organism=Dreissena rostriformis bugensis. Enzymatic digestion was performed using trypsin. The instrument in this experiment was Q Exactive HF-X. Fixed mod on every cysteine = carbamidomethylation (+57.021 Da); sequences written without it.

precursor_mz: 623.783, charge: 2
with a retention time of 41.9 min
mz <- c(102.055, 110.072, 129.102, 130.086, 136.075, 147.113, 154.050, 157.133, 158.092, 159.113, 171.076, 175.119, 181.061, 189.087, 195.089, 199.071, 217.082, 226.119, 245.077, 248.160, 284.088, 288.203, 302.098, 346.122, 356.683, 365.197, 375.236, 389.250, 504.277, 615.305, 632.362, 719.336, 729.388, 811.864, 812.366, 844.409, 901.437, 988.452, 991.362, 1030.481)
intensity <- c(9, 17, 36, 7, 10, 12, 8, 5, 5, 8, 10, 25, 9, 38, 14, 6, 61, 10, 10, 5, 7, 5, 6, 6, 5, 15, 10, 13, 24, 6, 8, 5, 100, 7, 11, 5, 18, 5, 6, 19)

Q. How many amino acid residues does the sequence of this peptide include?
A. Peptide length = 11 residues.

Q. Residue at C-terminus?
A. Arginine, symbol R.

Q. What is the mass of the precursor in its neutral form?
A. 1245.551 Da, i.e. (m/z − 1.00728) × 2.

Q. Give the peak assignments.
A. 175.119 is y1 +R, 288.203 is y2 +L, 375.236 is y3 +S, 504.277 is y4 +E, 729.388 is y6 +PQ, 365.197 is y6^2+, 844.409 is y7 +D, 901.437 is y8 +G, 1030.481 is y9 +E, 217.082 is b2 +SE, 346.122 is b3 +E, 158.092 is y1-NH3, 615.305 is y5-NH3, 356.683 is y6-NH3^2+, 199.071 is b2-H2O, 189.087 is a2, 226.119 is internal PQ, 284.088 is internal EGD-H2O, 302.098 is internal EGD, 102.055 is E immonium

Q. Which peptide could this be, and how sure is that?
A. {"SEEGDPQESLR": 0.99}

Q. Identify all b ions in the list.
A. b2 and b3.

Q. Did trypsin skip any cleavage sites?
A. No.

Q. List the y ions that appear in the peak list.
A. y1, y2, y3, y4, y6, y7, y8 and y9.

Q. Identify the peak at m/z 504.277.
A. The signal at m/z 504.277 is annotated y4: the last 4 residues (ESLR), charge 1+.